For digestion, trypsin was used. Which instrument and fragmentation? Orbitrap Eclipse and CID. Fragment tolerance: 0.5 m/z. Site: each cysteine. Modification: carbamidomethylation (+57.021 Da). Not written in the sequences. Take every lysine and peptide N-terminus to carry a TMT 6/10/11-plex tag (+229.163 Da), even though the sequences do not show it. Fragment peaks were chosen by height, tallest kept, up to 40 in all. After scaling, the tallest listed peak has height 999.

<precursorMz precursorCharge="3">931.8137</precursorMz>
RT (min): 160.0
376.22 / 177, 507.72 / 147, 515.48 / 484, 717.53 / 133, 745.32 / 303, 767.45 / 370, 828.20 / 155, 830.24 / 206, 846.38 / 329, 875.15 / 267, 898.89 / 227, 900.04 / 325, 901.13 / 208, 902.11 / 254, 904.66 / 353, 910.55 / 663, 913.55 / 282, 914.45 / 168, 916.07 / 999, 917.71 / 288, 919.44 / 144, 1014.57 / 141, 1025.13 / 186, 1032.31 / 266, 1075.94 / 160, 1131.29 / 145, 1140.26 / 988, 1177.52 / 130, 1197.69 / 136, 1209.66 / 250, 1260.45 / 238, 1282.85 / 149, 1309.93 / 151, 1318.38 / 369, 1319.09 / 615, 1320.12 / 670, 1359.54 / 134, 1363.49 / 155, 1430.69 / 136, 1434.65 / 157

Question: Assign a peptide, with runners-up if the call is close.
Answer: GLDTETWVEVAWCELQDRK, probability 99%

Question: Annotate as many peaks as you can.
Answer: 1140.26 is y16++; 515.48 is b3; 767.45 is y10++; 846.38 is b6; 745.32 is b5; 1032.31 is b7; 1209.66 is b18++; 1260.45 is b9; 1025.13 is y14++; 376.22 is y1; 1434.65 is y9; 1363.49 is y8; 1014.57 is b7-H2O; 1430.69 is b11; 1197.69 is y17++; 1359.54 is b10; 1177.52 is y7

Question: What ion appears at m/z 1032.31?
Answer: m/z 1032.31 represents b7, namely the first 7 residues (GLDTETW), charge 1+.

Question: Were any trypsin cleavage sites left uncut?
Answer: 1, namely after R18.